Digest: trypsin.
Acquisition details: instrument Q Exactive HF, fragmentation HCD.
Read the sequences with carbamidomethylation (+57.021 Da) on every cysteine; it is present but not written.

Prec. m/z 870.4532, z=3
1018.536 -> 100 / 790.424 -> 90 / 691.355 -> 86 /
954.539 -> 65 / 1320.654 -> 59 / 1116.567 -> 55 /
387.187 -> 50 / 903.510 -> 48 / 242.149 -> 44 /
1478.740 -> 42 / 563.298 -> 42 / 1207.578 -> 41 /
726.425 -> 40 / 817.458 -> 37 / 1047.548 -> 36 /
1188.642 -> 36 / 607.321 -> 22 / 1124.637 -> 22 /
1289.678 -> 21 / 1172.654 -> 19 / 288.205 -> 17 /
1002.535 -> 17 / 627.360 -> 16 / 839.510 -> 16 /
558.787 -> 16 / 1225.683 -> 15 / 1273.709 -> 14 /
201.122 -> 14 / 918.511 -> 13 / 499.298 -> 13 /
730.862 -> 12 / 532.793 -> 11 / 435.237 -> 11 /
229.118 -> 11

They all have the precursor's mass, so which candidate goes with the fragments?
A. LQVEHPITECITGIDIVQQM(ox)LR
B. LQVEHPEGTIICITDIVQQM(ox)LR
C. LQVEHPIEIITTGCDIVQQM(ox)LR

A (LQVEHPITECITGIDIVQQM(ox)LR). Matched b and y ions stand at 17 for A, 9 for B and 12 for C.

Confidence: almost certain
Matched peaks: 201.122 -> VE-28 internal, 229.118 -> VE internal, 242.149 -> b(2), 288.205 -> y(2), 387.187 -> TGID internal, 435.237 -> y(3), 499.298 -> y(4)-64, 563.298 -> y(4), 607.321 -> b(5), 627.360 -> y(5)-64, 691.355 -> y(5), 726.425 -> y(6)-64, 730.862 -> b(13)-18^2, 790.424 -> y(6), 817.458 -> b(7), 839.510 -> y(7)-64, 903.510 -> y(7), 918.511 -> b(8), 954.539 -> y(8)-64, 1018.536 -> y(8), 1047.548 -> b(9), 1124.637 -> y(10)-64, 1188.642 -> y(10), 1207.578 -> b(10), 1225.683 -> y(11)-64, 1289.678 -> y(11), 1320.654 -> b(11), 1478.740 -> b(13)